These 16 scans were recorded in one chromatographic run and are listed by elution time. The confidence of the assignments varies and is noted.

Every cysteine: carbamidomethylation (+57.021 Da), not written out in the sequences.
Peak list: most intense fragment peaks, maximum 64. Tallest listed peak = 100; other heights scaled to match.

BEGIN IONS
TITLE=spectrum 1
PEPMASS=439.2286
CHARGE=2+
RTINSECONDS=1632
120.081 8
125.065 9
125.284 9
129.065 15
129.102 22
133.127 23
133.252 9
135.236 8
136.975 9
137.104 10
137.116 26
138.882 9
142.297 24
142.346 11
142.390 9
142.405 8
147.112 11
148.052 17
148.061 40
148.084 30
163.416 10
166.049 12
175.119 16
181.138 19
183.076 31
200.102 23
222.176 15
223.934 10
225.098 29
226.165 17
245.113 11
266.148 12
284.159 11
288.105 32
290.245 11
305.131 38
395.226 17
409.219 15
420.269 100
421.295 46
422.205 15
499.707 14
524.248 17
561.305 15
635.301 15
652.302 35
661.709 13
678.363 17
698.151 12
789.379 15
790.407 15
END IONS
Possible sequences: unassigned
Measured neutral mass: 876.443 Da

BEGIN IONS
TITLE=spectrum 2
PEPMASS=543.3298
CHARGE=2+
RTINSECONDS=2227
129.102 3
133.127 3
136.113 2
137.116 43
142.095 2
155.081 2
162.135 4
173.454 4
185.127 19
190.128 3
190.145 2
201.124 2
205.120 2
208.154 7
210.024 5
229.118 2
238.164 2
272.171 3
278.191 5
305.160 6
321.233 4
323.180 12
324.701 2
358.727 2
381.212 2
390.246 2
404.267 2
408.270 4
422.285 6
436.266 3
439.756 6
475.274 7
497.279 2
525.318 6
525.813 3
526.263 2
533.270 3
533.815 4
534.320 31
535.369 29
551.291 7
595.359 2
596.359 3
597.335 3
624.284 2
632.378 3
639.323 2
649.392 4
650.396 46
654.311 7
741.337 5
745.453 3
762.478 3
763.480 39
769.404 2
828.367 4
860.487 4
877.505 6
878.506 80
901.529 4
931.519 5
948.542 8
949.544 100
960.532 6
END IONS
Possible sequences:
1. K[+8.0142]ADIDLTK[+8.0142]R[+10.0083] - confident
Molecular formula: C27[13C]18H82N6[15N]8O15 | Measured neutral mass: 1084.645 Da
Interpreted peaks: 949.544 is y8 | 878.506 is y7 | 650.396 is y5 | 763.480 is y6 | 534.320 is precursor-18^2 | 535.369 is y4 | 185.127 is y1 | 323.180 is b3 | 475.274 is y8^2 | 208.154 is b2 | 551.291 is b5 | 439.756 is y7^2 | 422.285 is y3 | 860.487 is y7-18 | 901.529 is b8 | 321.233 is y2 | 408.270 is a4 | 436.266 is b4 | 632.378 is y5-18 | 238.164 is internal TK[+8.0142] | 201.124 is internal DI-28 | 190.145 is b2-18 | 229.118 is internal DI

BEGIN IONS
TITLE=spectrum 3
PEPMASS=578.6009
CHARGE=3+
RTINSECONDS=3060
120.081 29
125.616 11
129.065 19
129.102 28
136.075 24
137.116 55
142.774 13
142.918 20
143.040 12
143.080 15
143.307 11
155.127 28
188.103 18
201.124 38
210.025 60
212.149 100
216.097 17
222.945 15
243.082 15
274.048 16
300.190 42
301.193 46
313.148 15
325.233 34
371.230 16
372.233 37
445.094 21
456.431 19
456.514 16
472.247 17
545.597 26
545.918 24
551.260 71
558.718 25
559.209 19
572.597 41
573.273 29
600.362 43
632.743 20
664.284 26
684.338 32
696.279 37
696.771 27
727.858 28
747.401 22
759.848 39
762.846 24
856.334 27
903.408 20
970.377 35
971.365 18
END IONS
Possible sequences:
1. QSSSSR[+10.0083]DDNM[+15.9949]FQIGK[+8.0142] - probable
Molecular formula: C56[13C]12H110N16[15N]6O28S | Measured neutral mass: 1732.781 Da
Interpreted peaks: 212.149 is y2 | 137.116 is y1-18 | 600.362 is y5 | 572.597 is precursor-18^3 | 759.848 is y13^2 | 696.279 is b12-18^2 | 970.377 is b9-17 | 325.233 is y3 | 120.081 is F immonium | 727.858 is y13-64^2 | 155.127 is y1 | 856.334 is b8-17 | 696.771 is b12-17^2 | 558.718 is b10-18^2 | 747.401 is y6 | 632.743 is b11-17^2 | 559.209 is b10-17^2 | 188.103 is a2 | 216.097 is b2 | 313.148 is b6-18^2

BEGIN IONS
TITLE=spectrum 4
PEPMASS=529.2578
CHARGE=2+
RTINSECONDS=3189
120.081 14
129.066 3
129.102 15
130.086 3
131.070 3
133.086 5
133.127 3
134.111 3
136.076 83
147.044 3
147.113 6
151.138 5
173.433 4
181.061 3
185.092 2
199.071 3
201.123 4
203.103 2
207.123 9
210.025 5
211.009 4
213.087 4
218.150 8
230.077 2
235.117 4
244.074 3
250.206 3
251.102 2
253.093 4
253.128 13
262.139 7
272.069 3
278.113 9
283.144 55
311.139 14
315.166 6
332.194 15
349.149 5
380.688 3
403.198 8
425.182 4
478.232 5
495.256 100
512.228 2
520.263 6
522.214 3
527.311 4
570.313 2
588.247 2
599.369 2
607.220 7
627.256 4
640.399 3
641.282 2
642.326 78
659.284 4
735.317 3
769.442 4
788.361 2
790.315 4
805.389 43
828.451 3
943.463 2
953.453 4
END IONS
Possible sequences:
1. NDNDTFTVK[+4.0251] - likely
Measured neutral mass: 1056.501 Da
Interpreted peaks: 120.081 is F immonium | 151.138 is y1 | 133.127 is y1-18 | 134.111 is y1-17 | 250.206 is y2 | 599.369 is y5 | 943.463 is y8 | 230.077 is b2

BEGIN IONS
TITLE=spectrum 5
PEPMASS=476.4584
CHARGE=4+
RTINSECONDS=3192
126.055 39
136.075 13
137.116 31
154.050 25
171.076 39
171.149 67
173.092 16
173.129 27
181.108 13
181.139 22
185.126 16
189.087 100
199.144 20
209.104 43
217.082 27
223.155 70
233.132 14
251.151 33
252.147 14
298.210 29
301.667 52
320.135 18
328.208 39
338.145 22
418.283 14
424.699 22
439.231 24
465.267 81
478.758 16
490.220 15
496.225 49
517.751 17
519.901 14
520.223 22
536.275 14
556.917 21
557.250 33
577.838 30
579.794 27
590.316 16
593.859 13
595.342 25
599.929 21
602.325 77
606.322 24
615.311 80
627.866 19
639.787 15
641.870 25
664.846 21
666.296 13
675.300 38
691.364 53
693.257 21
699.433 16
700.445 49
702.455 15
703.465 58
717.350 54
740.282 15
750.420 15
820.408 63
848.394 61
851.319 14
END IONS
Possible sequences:
1. SEEAHAEDSVMDHHFR[+6.0201] - confident
Molecular formula: C72[13C]6H113N25O29S | Measured neutral mass: 1901.804 Da
Interpreted peaks: 189.087 is a2 | 465.267 is y3 | 602.325 is y4 | 848.394 is y6 | 717.350 is y5 | 301.667 is y4^2 | 496.225 is y12^3 | 328.208 is y2 | 675.300 is y11^2 | 217.082 is b2 | 181.139 is y1 | 424.699 is y6^2 | 338.145 is internal EAH | 320.135 is internal EAH-18 | 517.751 is y8^2 | 639.787 is y10^2 | 851.319 is b8-18 | 519.901 is y13^3 | 666.296 is y11-18^2

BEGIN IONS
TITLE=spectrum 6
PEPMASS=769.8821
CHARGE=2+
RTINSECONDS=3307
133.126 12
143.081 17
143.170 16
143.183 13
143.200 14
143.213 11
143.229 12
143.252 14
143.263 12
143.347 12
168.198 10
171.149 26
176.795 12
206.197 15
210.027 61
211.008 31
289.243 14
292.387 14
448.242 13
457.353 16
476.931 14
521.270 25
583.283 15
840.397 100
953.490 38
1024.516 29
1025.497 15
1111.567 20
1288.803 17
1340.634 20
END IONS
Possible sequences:
1. VVDNSALGNSPYHR[+10.0083] - probable
Molecular formula: C59[13C]6H101N17[15N]4O22 | Measured neutral mass: 1537.750 Da
Interpreted peaks: 840.397 is y7 | 953.490 is y8 | 1024.516 is y9 | 171.149 is a2 | 1111.567 is y10 | 1340.634 is y12

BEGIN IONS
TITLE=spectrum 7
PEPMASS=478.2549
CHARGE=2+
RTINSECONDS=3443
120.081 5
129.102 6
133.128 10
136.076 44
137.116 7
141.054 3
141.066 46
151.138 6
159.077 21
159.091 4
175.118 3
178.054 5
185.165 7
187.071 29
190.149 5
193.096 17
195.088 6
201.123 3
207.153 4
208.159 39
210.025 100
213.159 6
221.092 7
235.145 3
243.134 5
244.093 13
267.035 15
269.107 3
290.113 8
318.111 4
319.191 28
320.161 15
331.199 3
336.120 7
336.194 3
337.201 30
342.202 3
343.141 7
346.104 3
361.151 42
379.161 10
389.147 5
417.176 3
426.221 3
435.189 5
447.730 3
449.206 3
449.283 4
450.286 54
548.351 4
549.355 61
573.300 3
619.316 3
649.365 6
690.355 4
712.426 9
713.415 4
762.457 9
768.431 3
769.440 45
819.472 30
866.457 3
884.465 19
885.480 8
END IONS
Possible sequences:
1. ADGYVLEGK[+4.0251] - confident
Molecular formula: C42H62[2H]4N10O15 | Measured neutral mass: 954.495 Da
Interpreted peaks: 549.355 is y5 | 450.286 is y4 | 769.440 is y7 | 136.076 is Y immonium | 208.159 is y2 | 337.201 is y3 | 187.071 is b2 | 319.191 is y3-18 | 159.077 is a2 | 884.465 is y8 | 193.096 is internal GY-28 | 320.161 is internal GYV | 244.093 is b3 | 133.128 is y1-18 | 221.092 is internal GY | 185.165 is internal VL-28 | 336.120 is internal DGY | 151.138 is y1 | 213.159 is internal VL | 190.149 is y2-18 | 435.189 is internal DGYV | 243.134 is internal LE | 389.147 is b4-18 | 342.202 is internal VLE | 866.457 is y8-18

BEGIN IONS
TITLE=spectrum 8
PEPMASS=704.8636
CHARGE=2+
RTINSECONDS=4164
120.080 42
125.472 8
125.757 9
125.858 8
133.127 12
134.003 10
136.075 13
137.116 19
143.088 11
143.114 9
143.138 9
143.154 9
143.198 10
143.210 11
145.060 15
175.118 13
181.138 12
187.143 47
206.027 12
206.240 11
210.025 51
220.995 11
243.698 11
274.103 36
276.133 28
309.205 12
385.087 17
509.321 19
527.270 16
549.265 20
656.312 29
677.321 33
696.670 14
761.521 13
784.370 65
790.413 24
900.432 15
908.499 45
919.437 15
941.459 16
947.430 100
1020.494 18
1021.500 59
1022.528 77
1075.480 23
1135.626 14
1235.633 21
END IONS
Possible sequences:
1. SGELNGDQVSLGTK[+4.0251] - probable
Molecular formula: C57H93[2H]4N17O24 | Measured neutral mass: 1407.713 Da
Interpreted peaks: 1022.528 is y10 | 908.499 is y9 | 274.103 is b3 | 509.321 is y5 | 145.060 is b2 | 1135.626 is y11 | 309.205 is y3 | 133.127 is y1-18

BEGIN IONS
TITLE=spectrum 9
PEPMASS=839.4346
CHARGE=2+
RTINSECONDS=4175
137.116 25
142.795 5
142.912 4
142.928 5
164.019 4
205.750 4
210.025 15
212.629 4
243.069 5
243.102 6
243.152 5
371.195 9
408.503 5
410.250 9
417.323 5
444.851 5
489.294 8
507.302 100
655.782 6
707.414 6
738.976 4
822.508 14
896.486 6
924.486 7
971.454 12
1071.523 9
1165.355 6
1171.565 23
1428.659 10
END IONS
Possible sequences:
1. LK[+8.0142]GEATVSFDDPPSAK[+8.0142] - likely
Measured neutral mass: 1676.855 Da
Interpreted peaks: 507.302 is b5 | 137.116 is y1-18 | 1171.565 is b11 | 971.454 is y9 | 1428.659 is y14 | 410.250 is y4 | 489.294 is b5-18 | 924.486 is b9-17 | 707.414 is b7

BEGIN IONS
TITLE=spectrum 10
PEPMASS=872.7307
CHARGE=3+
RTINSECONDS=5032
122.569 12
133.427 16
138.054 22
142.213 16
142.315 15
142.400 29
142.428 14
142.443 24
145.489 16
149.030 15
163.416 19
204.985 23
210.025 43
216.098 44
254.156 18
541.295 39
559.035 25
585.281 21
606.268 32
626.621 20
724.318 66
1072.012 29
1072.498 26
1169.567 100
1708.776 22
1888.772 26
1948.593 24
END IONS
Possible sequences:
1. SQEEPK[+4.0251]DTFEHDPSESIDEFNK[+4.0251] - possible
Measured neutral mass: 2615.170 Da
Interpreted peaks: 1169.567 is y10 | 724.318 is b12^2 | 216.098 is b2 | 541.295 is y4 | 1072.012 is y18^2 | 1072.498 is y9 | 585.281 is y10^2

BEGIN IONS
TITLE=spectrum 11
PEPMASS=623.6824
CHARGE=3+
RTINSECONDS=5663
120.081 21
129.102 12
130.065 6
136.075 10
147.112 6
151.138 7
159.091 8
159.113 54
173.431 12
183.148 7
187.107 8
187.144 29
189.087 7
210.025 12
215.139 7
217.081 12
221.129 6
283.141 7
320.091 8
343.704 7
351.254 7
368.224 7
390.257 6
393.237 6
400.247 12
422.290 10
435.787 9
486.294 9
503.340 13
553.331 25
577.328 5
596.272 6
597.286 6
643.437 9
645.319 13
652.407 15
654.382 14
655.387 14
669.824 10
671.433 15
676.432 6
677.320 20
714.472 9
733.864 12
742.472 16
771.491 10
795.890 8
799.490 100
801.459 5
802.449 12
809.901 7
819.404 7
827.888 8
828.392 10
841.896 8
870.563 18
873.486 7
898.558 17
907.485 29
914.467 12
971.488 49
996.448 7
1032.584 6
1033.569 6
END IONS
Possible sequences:
1. LNR[+6.0201]LPAAGVGDM[+15.9949]VMATVK[+4.0251] - confident
Molecular formula: C73[13C]6H135[2H]4N23O24S2 | Measured neutral mass: 1868.025 Da
Interpreted peaks: 799.490 is b8 | 971.488 is y9 | 907.485 is y9-64 | 553.331 is y5 | 870.563 is a9 | 898.558 is b9 | 742.472 is b7 | 652.407 is y6 | 671.433 is b6 | 503.340 is b4 | 400.247 is b8^2 | 914.467 is y8 | 422.290 is y4 | 771.491 is a8 | 714.472 is a7 | 643.437 is a6 | 320.091 is internal GDM[+15.9949] | 151.138 is y1 | 351.254 is y3 | 390.257 is b3

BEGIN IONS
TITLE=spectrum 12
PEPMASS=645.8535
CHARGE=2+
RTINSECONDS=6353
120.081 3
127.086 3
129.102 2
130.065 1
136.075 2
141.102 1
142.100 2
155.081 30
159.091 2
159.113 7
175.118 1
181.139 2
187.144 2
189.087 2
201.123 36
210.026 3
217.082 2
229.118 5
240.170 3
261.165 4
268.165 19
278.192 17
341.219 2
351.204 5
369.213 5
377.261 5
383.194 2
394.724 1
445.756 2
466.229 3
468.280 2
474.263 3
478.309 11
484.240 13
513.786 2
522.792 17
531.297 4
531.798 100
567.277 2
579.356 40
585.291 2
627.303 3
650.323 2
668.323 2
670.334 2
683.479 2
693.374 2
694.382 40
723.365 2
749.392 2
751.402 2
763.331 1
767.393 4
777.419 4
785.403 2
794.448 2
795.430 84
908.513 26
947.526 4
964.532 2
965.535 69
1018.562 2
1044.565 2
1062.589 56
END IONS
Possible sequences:
1. DIPGLTDTTVPR[+6.0201] - confident
Molecular formula: C49[13C]6H93N15O20 | Measured neutral mass: 1289.692 Da
Interpreted peaks: 531.798 is y10^2 | 795.430 is y7 | 965.535 is y9 | 1062.589 is y10 | 694.382 is y6 | 579.356 is y5 | 201.123 is a2 | 155.081 is internal PG | 908.513 is y8 | 268.165 is internal IPG | 278.192 is y2 | 522.792 is y10-18^2 | 484.240 is internal PGLTD | 478.309 is y4 | 377.261 is y3 | 369.213 is internal PGLT | 229.118 is b2 | 261.165 is y2-17 | 947.526 is y9-18 | 777.419 is y7-18 | 127.086 is internal PG-28 | 474.263 is y9-18^2 | 383.194 is b4 | 445.756 is y8-18^2 | 189.087 is internal TD-28 | 217.082 is internal TD | 181.139 is y1 | 585.291 is internal PGLTDT

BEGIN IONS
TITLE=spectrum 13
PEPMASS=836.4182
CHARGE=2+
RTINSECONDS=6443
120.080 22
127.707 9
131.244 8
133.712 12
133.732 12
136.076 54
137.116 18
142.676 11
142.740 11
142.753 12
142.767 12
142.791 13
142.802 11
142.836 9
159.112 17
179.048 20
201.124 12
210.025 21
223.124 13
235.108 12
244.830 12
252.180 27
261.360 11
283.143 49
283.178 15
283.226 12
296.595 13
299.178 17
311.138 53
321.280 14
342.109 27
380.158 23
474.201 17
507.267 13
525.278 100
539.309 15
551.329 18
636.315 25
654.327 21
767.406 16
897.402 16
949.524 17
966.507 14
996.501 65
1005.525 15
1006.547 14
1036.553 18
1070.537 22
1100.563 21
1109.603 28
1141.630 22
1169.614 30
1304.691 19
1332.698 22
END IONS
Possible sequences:
1. EAQSFISAAIEPESGK[+8.0142] - probable
Molecular formula: C66[13C]6H114N16[15N]2O27 | Measured neutral mass: 1670.822 Da
Interpreted peaks: 525.278 is y5 | 996.501 is y10 | 311.138 is b3-18 | 1109.603 is y11 | 636.315 is y6-18 | 120.080 is F immonium | 654.327 is y6 | 137.116 is y1-18 | 299.178 is y3 | 767.406 is y7 | 507.267 is y5-18

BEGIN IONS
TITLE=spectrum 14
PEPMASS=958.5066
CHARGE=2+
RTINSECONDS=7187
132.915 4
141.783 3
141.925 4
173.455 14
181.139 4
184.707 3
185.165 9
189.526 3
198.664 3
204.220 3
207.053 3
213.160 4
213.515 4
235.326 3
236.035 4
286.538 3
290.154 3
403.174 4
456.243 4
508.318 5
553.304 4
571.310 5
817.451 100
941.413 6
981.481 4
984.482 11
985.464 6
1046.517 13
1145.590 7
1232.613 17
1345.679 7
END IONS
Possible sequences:
1. VLAGETLSVNDPPDVLDR[+6.0201] - probable
Molecular formula: C76[13C]6H136N22O30 | Measured neutral mass: 1914.999 Da
Interpreted peaks: 817.451 is y7 | 1232.613 is y11 | 1046.517 is y9 | 185.165 is a2 | 1145.590 is y10 | 508.318 is y4 | 571.310 is b6 | 181.139 is y1 | 553.304 is b6-18 | 213.160 is b2

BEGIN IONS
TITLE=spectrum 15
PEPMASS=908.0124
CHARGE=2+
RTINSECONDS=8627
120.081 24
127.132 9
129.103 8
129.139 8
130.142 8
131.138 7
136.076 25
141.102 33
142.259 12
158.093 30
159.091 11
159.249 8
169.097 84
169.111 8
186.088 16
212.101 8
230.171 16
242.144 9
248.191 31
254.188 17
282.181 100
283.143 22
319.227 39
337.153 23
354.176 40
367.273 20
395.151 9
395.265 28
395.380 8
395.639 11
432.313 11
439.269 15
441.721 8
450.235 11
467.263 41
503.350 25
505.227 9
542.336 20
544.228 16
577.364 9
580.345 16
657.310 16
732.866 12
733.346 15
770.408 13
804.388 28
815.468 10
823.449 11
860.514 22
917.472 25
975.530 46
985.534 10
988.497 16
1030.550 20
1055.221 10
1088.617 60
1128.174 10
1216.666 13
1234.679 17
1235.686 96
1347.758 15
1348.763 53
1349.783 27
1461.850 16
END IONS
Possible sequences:
1. NAPAIIFIDELDAIAPK[+4.0251] - confident
Molecular formula: C84H131[2H]4N19O25 | Measured neutral mass: 1814.010 Da
Interpreted peaks: 282.181 is internal PAI | 1235.686 is y11 | 169.097 is internal AP | 1088.617 is y10 | 1348.763 is y12 | 975.530 is y9 | 467.263 is b5 | 354.176 is b4 | 319.227 is y3 | 141.102 is internal AP-28 | 248.191 is y2 | 158.093 is a2 | 395.265 is internal PAII | 503.350 is y5 | 120.081 is F immonium | 337.153 is b4-17 | 860.514 is y8 | 283.143 is b3 | 542.336 is internal PAIIF | 1461.850 is y13 | 580.345 is b6 | 186.088 is b2 | 439.269 is a5 | 432.313 is y4 | 450.235 is b5-17 | 815.468 is y15^2 | 505.227 is internal FIDE

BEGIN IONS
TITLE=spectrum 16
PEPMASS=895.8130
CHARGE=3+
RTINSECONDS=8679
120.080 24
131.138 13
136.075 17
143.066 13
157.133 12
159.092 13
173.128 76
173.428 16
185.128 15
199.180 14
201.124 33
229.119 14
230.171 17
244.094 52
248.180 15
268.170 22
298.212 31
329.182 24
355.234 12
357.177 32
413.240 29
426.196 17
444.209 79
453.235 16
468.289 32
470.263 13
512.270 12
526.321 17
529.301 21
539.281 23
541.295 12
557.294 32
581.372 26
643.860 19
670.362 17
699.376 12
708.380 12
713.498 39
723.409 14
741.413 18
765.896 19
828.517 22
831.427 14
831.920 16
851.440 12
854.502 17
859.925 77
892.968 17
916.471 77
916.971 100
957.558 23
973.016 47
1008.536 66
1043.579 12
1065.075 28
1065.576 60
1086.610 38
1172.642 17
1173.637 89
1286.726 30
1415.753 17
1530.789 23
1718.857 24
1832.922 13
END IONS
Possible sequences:
1. SLQDIIAILGMDELSEEDK[+4.0251]LTVSR[+6.0201] - confident
Molecular formula: C108[13C]6H191[2H]4N29O42S | Measured neutral mass: 2684.417 Da
Interpreted peaks: 916.971 is y16^2 13C | 1173.637 is y10 | 444.209 is b4 | 916.471 is y16^2 | 859.925 is y15^2 | 173.128 is a2 | 1008.536 is y18^2 | 1065.576 is y19^2 13C | 244.094 is internal QD | 973.016 is y17^2 | 713.498 is y6 | 1086.610 is y9 | 201.124 is b2 | 357.177 is internal LQD | 468.289 is y4 | 557.294 is b5 | 298.212 is internal IIA | 1286.726 is y11 | 413.240 is internal DIIA | 1065.075 is y19^2 | 581.372 is y5 | 1718.857 is y15 | 329.182 is b3 | 957.558 is y8 | 539.281 is b5-18 | 1530.789 is y13 | 268.170 is y2 | 828.517 is y7 | 529.301 is a5 | 765.896 is y13^2 | 643.860 is y11^2 | 741.413 is b7 | 426.196 is b4-18 | 1415.753 is y12 | 854.502 is b8 | 185.128 is internal IA | 723.409 is b7-18 | 831.427 is y14^2 | 229.119 is internal DI | 470.263 is internal LQDI | 708.380 is y12^2 | 355.234 is internal AILG | 699.376 is y12-18^2 | 157.133 is internal IA-28

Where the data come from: The biological source of the sample is Homo sapiens. The digesting enzyme was trypsin. Mass spectrometer Orbitrap Fusion, fragmentation HCD.